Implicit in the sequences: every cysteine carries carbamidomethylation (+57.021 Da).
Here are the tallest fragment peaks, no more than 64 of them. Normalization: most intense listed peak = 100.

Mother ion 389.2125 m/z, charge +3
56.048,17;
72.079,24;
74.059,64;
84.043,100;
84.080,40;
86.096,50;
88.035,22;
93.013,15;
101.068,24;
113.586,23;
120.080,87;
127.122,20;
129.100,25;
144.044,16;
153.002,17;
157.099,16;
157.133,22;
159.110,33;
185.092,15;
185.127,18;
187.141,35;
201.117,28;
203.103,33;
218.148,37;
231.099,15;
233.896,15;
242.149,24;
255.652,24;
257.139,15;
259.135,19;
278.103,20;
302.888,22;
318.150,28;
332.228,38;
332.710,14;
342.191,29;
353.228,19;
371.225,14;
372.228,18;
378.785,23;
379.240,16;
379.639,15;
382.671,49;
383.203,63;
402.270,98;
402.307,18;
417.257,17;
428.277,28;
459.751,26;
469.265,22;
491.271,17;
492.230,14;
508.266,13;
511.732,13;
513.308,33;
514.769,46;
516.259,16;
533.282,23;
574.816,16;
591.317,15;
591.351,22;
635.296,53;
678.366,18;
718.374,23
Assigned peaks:
| m/z | ion |
|---|---|
| 84.043 | imm. E-H2O |
| 402.270 | y4 |
| 120.080 | imm. F |
| 74.059 | y1++ |
| 383.203 | prec-H2O+++ |
| 635.296 | b5 |
| 86.096 | imm. L/I |
| 382.671 | b6++ |
| 84.080 | imm. K-NH3 |
| 218.148 | y2 |
| 513.308 | y5-H2O |
| 203.103 | a2 |
| 201.117 | y2-NH3 |
| 318.150 | b5++ |
| 459.751 | y8-NH3++ |
| 129.100 | y1-H2O |
| 678.366 | y6 |
| 231.099 | b2 |
Peptide call: TEKEFEALAK
P(correct): 0.75
Lower-ranked matches: -
Observed mass: 1164.616 Da

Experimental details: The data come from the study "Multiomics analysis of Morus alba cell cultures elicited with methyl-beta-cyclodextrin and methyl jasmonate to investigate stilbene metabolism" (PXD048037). The sample derives from Morus alba. Sample details: material: suspension culture cells; extract: total protein, phenol extraction, tryptic digest; time: 72 h. For digestion, trypsin was used. MS2 spectra: CID, acquired on 6550 iFunnel Q-TOF LC/MS.